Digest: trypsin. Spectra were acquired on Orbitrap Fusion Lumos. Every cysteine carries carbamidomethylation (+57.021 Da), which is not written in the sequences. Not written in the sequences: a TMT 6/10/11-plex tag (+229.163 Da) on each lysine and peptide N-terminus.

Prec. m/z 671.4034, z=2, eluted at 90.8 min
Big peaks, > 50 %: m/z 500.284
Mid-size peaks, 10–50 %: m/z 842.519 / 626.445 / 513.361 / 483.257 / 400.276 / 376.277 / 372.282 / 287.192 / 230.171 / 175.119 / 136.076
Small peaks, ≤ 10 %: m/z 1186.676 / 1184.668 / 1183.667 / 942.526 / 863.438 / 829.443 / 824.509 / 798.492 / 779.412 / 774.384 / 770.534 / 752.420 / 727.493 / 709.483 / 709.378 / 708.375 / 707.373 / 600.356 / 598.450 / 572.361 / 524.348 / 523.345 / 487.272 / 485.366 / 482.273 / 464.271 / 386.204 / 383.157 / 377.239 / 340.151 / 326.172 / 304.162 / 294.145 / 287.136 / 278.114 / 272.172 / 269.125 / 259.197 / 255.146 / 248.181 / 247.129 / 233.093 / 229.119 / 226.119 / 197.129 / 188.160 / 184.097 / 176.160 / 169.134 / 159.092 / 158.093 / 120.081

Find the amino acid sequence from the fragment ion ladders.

The precursor at m/z 671.4034 with charge 2+ has a neutral mass of 1340.792 Da.

In the y series, reading runs from the C-terminus and begins at water plus a proton (19.018):
y1 175.119: +156.101 = R
y2 304.162: +129.043 = E
y4 500.284: +196.122 = possibly P + V (order not shown)
y(n) 829.443: +329.159 = a gap that this step does not resolve
y(n) 942.526: +113.083 = L/I
End of the y ladder to MH+: 399.27 = possibly A + V, or G + L/I, after taking off the terminal +229.16 (order not shown)

For the b series, read from the N-terminus and start from a proton (1.007):
b1 287.192: +286.185 = G with the terminal +229.16
b2 400.276: +113.084 = L/I
b3 513.361: +113.085 = L/I
b4 626.445: +113.084 = L/I
b5 727.493: +101.048 = T
b6 842.519: +115.026 = D

That gives GLLLTD(196.122 Da)ER; these steps do not settle the rest. Any L could be I.

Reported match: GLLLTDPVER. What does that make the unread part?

- PV: calculated 196.121, observed 196.122
The peptide's calculated mass is 1340.787 Da.

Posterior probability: 0.99
Assignments: y1-NH3+ = 158.09, PV-CO internal = 169.13, y1+ = 175.12, PV internal = 197.13, VE internal = 229.12, whole tag = 230.17, a1+ = 259.20, y2-NH3+ = 287.14, b1+ = 287.19, y2+ = 304.16, PVE internal = 326.17, a2+ = 372.28, y3-NH3+ = 386.20, b2+ = 400.28, y4-H2O+ = 482.27, y4-NH3+ = 483.26, a3+ = 485.37, y4+ = 500.28, b3+ = 513.36, a4+ = 598.45, b4+ = 626.45, b5-H2O+ = 709.48, b5+ = 727.49, b6-H2O+ = 824.51, y7+ = 829.44, b6+ = 842.52, y8+ = 942.53